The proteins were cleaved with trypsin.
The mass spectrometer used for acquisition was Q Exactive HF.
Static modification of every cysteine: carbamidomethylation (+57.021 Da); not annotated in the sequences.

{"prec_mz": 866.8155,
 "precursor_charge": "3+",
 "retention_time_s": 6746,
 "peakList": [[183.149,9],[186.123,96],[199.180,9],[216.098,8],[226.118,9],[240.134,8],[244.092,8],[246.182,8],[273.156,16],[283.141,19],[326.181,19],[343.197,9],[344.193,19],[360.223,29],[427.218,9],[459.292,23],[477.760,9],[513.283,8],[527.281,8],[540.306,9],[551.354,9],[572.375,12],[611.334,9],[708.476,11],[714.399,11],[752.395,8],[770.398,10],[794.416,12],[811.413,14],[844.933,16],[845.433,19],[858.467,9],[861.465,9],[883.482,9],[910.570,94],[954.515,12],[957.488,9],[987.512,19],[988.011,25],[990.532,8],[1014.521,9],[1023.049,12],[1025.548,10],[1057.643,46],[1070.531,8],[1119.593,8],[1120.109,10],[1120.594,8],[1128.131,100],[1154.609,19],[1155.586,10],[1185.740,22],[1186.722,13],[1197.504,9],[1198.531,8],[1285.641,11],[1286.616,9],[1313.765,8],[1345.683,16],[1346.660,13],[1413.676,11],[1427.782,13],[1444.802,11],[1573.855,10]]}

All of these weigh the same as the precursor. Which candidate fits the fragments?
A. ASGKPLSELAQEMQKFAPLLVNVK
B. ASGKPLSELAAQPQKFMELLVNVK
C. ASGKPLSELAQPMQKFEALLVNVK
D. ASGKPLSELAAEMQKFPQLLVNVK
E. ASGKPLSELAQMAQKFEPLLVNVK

Candidate D. The matched b and y ions number 15 for A, 18 for B, 15 for C, 25 for D and 16 for E.

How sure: very high
Peaks accounted for: 186.123 [internal GK] | 216.098 [b3] | 226.118 [internal PQ] | 246.182 [y2] | 273.156 [internal SGK] | 326.181 [b4-H2O] | 343.197 [y3-NH3] | 344.193 [b4] | 360.223 [y3] | 427.218 [internal PLSE] | 459.292 [y4] | 477.760 [b10(2+)] | 513.283 [b11(2+)] | 551.354 [internal PQLLV] | 572.375 [y5] | 611.334 [internal PLSELA] | 714.399 [y12-NH3(2+)] | 752.395 [b8-H2O] | 770.398 [b8] | 844.933 [b16(2+)] | 845.433 [b16(2+)+i] | 858.467 [y15(2+)] | 883.482 [b9] | 910.570 [y8] | 954.515 [b10] | 957.488 [b18(2+)] | 1023.049 [y18(2+)] | 1025.548 [b11] | 1057.643 [y9] | 1119.593 [y20-NH3(2+)] | 1120.109 [b21(2+)] | 1128.131 [y20(2+)] | 1154.609 [b12] | 1185.740 [y10] | 1285.641 [b13] | 1413.676 [b14] | 1427.782 [y12-NH3] | 1573.855 [y13]